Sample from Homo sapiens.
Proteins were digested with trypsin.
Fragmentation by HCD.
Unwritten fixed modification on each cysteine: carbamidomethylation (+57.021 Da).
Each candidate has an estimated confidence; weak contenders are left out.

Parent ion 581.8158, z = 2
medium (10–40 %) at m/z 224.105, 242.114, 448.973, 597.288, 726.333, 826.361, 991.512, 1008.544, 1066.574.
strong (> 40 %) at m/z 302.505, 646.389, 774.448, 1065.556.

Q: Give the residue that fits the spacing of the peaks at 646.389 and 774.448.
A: That is a gap of 128.059, so it matches glutamine (Q) (residue mass 128.059).

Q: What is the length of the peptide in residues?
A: Peptide length = 11 residues.

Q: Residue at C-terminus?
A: Arginine, written R.

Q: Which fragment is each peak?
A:
646.39  y6
774.45  y7 +Q
1008.54  y9 +SF
242.11  b3 +PGS
224.11  b3-H2O

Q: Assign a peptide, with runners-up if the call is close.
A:
- PGSFQGLTSLR	0.99

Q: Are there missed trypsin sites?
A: The peptide contains none.

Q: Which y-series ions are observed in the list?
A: y6, y7 and y9.

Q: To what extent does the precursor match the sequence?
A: Calculated m/z: 581.8144; error: +2.4 ppm.